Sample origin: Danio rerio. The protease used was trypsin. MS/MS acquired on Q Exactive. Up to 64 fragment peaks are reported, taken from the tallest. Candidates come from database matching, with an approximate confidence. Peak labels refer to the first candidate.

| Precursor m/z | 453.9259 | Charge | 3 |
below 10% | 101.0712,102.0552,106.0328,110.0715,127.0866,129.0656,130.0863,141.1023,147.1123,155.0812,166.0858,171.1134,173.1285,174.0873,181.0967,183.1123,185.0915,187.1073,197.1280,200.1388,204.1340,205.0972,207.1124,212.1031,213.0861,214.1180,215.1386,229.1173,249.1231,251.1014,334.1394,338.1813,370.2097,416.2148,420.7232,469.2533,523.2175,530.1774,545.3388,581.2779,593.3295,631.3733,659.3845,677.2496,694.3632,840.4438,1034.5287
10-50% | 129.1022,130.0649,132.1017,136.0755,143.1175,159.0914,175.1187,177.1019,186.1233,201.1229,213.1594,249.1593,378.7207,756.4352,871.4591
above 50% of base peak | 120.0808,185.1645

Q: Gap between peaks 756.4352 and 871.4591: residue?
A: The separation is 115.0239, consistent with aspartate (D) at residue mass 115.0269.

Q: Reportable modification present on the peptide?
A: No modifications to list.

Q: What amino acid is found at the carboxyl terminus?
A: That is arginine (R).

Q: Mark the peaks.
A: y1 +R = 175.1187, y4 +ELK = 545.3388, y5 +N = 659.3845, y6 +P = 756.4352, y6++ = 378.7207, y7 +D = 871.4591, y8 +Y = 1034.5287, b2 +LV = 213.1594, b10++ = 593.3295, y3-NH3++ = 200.1388, y6-NH3++ = 370.2097, a2 = 185.1645, immonium E = 102.0552, immonium Y = 136.0755

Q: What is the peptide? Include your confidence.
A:
1. LVIYDPNELKR | 0.99